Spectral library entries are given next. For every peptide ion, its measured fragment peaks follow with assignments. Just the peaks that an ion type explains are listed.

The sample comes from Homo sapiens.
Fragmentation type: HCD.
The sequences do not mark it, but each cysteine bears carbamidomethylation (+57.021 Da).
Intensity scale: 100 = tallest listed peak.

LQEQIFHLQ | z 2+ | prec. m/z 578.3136
110.071,16% [imm(H)] 120.081,67% [imm(F)]
147.076,13% [y1] 225.123,36% [b2-NH3]
240.096,12% [int QE-H2O] 242.150,73% [b2]
251.150,17% [int HL] 258.107,15% [int QE]
260.160,19% [y2] 285.133,16% [int FH]
371.191,17% [b3] 397.218,43% [y3]
512.763,31% [y8-H2O++] 544.286,47% [y4]
657.373,30% [y5] 768.400,43% [y6-NH3]
785.430,20% [y6] 896.462,33% [b7]
914.472,100% [y7] 1025.510,25% [y8-NH3]
Estimated probability: 90%

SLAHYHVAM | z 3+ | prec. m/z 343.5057
110.072,23% [imm(H)] 136.077,9% [imm(Y)]
150.059,62% [y1] 173.129,100% [a2]
181.111,6% [int AH-CO] 201.124,13% [b2]
209.104,20% [int AH] 221.096,21% [y2]
272.161,6% [b3] 273.136,8% [int HY-CO]
301.131,22% [int HY] 355.176,51% [b6++]
372.167,17% [int AHY] 400.201,13% [int YHV]
404.711,9% [b7++] 409.221,12% [b4]
414.694,6% [y7++] 438.189,7% [int HYH]
509.227,38% [int AHYH] 544.289,7% [a5]
572.285,26% [b5] 681.350,22% [a6]
691.334,7% [b6-H2O] 709.344,52% [b6]
Estimated probability: 99%